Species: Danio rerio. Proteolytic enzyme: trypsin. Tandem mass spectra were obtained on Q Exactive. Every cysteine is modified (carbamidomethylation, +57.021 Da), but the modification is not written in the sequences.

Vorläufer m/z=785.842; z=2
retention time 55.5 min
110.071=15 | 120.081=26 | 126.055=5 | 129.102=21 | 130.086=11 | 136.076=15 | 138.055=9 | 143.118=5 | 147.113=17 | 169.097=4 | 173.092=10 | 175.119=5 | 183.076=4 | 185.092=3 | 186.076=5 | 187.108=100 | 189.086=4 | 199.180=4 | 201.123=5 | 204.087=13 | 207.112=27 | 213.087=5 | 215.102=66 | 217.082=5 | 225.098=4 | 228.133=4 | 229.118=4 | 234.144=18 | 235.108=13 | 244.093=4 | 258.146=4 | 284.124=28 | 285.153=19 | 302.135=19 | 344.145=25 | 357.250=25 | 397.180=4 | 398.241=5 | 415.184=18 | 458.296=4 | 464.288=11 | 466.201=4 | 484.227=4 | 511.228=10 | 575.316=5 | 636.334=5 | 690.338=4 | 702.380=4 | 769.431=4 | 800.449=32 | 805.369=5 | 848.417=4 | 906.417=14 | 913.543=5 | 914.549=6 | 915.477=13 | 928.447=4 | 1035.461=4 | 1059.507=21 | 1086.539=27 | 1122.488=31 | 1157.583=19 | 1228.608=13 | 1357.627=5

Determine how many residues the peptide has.
Its length is 14 residues.

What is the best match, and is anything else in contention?
DVSFSETDDQNVSK
P(correct): 0.90

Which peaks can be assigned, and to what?
120.081  imm F
129.102  y1-18
130.086  y1-17
147.113  y1
187.108  a2
189.086  int. SE-28
207.112  int. SF-28
215.102  b2
217.082  int. SE
234.144  y2
235.108  int. SF
244.093  int. DQ
284.124  b3-18
302.135  b3
575.316  y5
690.338  y6
805.369  y7
906.417  y8
1035.461  y9
1122.488  y10